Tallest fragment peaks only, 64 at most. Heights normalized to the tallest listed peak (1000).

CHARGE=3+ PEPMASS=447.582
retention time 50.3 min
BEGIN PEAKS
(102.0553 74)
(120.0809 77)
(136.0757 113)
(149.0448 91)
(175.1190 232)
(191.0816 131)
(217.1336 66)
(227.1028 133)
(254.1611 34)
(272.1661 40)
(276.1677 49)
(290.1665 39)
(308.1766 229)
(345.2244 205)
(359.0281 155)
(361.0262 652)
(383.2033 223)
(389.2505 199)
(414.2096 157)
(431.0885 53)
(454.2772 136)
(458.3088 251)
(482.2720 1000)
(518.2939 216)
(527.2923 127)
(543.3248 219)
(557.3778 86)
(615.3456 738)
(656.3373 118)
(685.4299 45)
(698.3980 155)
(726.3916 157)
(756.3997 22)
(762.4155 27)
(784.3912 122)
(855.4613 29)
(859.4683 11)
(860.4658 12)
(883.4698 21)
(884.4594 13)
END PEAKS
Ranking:
  RPEVPFPEITR | almost certain
Mods: none
Elemental formula: C61H97N17O17
Monoisotopic mass: 1339.7248 Da
Intensity explained: 58%
Bonds covered: 9 of 10
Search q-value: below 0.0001
From protein: High mobility group protein 20A (Hmg20a, Q9DC33)
Position in protein: 124-134
Order not fixed by the main ion series: R1-P2
Explained peaks:
ion	m/z
b(4)+	482.2720
y(5)+	615.3456
y(1)+	175.1190
y(5)++	308.1766
b(3)+	383.2033
y(4)+	518.2939
y(3)+	389.2505
b(6)+	726.3916
a(6)+	698.3980
a(4)+	454.2772
internal PE	227.1028
Imm-F	120.0809
Imm-E	102.0553
y(2)+	276.1677
b(5)++	290.1665
b(2)+	254.1611
y(6)+	762.4155
y(7)+ isotope	860.4658
y(7)+	859.4683

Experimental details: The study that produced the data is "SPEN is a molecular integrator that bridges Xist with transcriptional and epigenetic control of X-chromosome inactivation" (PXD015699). This one is from Mus musculus. Recorded for this sample: material: nuclear extract; extract: GFP-trap immunoprecipitate. Protein cleavage by trypsin. Recorded with HCD fragmentation (instrument: Q Exactive HF-X).